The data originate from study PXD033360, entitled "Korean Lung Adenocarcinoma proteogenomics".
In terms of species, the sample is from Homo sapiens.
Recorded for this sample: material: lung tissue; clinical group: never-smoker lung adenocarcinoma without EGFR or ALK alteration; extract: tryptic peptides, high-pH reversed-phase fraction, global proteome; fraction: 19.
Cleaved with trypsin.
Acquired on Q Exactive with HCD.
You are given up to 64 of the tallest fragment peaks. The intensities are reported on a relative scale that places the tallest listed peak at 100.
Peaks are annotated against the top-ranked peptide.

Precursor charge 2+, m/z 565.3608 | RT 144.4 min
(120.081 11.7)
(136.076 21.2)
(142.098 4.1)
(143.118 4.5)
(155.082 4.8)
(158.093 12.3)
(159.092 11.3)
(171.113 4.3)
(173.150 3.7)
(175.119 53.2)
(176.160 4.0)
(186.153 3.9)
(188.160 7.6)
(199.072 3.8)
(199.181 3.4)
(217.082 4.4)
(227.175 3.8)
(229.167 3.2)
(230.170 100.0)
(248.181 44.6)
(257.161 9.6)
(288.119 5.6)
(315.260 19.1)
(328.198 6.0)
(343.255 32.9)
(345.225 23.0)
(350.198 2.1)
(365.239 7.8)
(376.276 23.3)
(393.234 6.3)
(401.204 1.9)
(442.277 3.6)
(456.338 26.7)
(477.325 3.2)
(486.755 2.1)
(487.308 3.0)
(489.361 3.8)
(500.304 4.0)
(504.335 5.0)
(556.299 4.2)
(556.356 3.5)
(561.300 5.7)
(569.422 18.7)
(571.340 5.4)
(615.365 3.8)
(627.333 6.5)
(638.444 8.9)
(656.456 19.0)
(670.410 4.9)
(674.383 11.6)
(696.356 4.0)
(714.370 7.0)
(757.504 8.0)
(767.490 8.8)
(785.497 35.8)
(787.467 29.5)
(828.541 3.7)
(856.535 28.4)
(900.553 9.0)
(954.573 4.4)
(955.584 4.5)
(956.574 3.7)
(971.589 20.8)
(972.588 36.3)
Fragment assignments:
m/z 175.12: y1
m/z 345.23: y3
m/z 561.30: y5
m/z 674.38: y6
m/z 787.47: y7
m/z 343.26: b1
m/z 456.34: b2
m/z 569.42: b3
m/z 656.46: b4
m/z 785.50: b5
m/z 856.54: b6
m/z 158.09: y1-NH3
m/z 257.16: y2-NH3
m/z 328.20: y3-NH3
m/z 638.44: b4-H2O
m/z 767.49: b5-H2O
m/z 315.26: a1
m/z 757.50: a5
m/z 828.54: a6
m/z 556.36: prec-H2O++
m/z 143.12: int AV-CO
m/z 171.11: int AV
m/z 199.07: int SE-H2O
m/z 199.18: int LL-CO
m/z 217.08: int SE
m/z 227.18: int LL
m/z 288.12: int SEA
m/z 401.20: int LSEA
m/z 230.17: intact tag
ID: (+229.16)-ILLSEAVR
Match probability: 99%
PTMs: a TMT 6/10/11-plex tag on the N-terminus
Monoisotopic mass: 1128.7069 Da
Precursor mass error: +0.1 ppm
Explained intensity: 62%
Backbone bonds with an ion: 7 of 7
Species: Homo sapiens
Order not shown by the fragments: none